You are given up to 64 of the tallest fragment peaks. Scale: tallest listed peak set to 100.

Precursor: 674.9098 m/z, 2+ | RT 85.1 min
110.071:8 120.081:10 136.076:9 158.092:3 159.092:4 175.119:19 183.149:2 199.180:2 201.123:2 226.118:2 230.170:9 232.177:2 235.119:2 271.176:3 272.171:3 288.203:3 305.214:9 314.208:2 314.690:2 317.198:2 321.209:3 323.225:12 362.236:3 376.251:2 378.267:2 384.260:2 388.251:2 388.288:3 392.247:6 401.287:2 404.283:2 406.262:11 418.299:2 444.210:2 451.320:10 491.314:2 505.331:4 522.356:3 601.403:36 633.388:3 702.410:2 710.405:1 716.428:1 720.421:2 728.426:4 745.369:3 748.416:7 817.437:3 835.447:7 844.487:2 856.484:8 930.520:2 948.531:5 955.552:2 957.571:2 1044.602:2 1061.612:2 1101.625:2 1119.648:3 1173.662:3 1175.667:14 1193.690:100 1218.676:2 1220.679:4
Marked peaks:
m/z 601.40: y5
m/z 175.12: y1
m/z 305.21: cleaved tag
m/z 748.42: b4
m/z 835.45: b5
m/z 392.25: b1
m/z 948.53: b6
m/z 505.33: b2
m/z 271.18: y2-NH3
m/z 633.39: b3
m/z 817.44: b5-H2O
m/z 288.20: y2
m/z 158.09: y1-NH3
m/z 1061.61: b7
m/z 957.57: y8
m/z 720.42: a4
m/z 314.21: internal-SLL
m/z 444.21: internal-IQDS
m/z 401.29: y3
m/z 384.26: y3-NH3
m/z 930.52: b6-H2O
m/z 844.49: y7
m/z 716.43: y6
Best match: (+304.21)-SIQDSLLIR
Match confidence: 99%
Chemical formula: C53[13C]7H106N14[15N]2O18 | Theoretical neutral mass: 1347.8047 Da | Intensity explained: 33% | Cleavages seen: 8 of 8 | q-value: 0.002 | Protein match: Adenylate kinase 2, mitochondrial (Ak2, Q9WTP6) | Protein's organism: Mus musculus | Cleavage: one end was not made by the enzyme

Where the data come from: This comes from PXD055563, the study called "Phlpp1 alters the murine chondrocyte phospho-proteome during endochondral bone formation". The material is from Mus musculus. The digesting enzyme was trypsin. Analysis was carried out on Orbitrap Fusion Lumos.